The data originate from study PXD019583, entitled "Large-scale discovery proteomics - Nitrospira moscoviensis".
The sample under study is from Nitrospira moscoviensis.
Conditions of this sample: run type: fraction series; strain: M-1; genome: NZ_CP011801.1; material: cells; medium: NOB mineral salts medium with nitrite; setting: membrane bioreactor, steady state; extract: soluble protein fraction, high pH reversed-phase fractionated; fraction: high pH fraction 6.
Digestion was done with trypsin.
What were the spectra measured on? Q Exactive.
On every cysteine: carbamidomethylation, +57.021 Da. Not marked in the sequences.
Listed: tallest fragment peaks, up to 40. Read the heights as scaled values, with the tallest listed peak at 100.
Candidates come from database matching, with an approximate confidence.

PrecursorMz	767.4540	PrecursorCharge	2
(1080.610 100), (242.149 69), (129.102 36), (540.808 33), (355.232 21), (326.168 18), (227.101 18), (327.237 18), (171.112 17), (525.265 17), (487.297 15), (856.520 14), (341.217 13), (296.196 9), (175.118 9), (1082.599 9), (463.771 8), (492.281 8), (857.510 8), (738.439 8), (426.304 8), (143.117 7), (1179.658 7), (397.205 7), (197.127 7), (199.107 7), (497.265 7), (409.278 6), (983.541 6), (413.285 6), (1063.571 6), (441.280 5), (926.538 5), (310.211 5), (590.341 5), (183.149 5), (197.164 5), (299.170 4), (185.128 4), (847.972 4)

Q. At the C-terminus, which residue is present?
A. Arginine, i.e. R.

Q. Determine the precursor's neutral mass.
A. (m/z − 1.00728) × 2 = 1532.893 Da.

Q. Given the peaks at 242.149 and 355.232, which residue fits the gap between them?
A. The separation is 113.083, consistent with leucine or isoleucine (L/I) at residue mass 113.084.

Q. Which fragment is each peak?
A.
a2: 143.117
b2: 171.112
y1: 175.118
int(LA): 185.128
int(VP): 197.127
b3: 242.149
int(LVP): 310.211
a4: 327.237
b4: 355.232
y8++: 463.771
y4: 487.297
y9++: 492.281
y10++: 540.808
y11++: 590.341
y8: 926.538
y10: 1080.610

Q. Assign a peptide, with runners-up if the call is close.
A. GLALVPGPVKDQALR
Reliability: 99%